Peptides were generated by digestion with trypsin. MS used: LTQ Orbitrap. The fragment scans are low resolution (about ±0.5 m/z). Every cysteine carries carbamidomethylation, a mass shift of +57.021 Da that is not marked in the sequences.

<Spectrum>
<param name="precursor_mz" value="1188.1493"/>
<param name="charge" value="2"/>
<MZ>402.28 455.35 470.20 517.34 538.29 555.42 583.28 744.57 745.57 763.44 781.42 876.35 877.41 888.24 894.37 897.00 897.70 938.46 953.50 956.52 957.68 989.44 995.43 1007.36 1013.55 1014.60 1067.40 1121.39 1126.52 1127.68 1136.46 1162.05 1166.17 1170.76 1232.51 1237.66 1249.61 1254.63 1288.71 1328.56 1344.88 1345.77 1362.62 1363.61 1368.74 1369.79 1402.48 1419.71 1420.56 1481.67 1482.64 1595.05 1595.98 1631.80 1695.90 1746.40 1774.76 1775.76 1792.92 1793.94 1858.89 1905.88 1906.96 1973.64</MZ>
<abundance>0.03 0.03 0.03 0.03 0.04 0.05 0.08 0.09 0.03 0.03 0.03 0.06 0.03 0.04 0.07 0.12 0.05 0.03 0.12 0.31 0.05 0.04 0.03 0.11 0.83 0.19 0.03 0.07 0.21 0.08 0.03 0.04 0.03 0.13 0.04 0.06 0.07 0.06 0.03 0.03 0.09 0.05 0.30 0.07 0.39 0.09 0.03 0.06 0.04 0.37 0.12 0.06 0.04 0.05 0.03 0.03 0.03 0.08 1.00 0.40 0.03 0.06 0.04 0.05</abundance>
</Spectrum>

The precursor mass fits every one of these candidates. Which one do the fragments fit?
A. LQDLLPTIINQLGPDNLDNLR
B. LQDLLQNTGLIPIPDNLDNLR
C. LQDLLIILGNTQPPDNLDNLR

LQDLLPTIINQLGPDNLDNLR, option A. b and y ions matched to peaks: 29 for A, 17 for B and 16 for C.

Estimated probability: 0.99
Interpreted peaks: 402.28 y3, 470.20 b4, 517.34 y4, 583.28 b5, 744.57 y6, 745.57 y6 iso1, 763.44 b7-H2O, 781.42 b7, 876.35 b8-H2O, 894.37 b8, 897.00 y16++, 938.46 y8-H2O, 953.50 y17++, 956.52 y8, 957.68 y8 iso1, 989.44 b9-H2O, 995.43 y9-H2O, 1007.36 b9, 1013.55 y9, 1014.60 y9 iso1, 1121.39 b10, 1126.52 y10, 1127.68 y10 iso1, 1232.51 b11-NH3, 1237.66 y11-NH3, 1249.61 b11, 1254.63 y11, 1344.88 b12-H2O, 1362.62 b12, 1363.61 b12 iso1, 1368.74 y12, 1369.79 y12 iso1, 1419.71 b13, 1420.56 b13 iso1, 1481.67 y13, 1482.64 y13 iso1, 1631.80 b15, 1695.90 y15, 1774.76 y16-H2O, 1775.76 y16-NH3, 1792.92 y16, 1793.94 y16 iso1, 1858.89 b17, 1905.88 y17, 1906.96 y17 iso1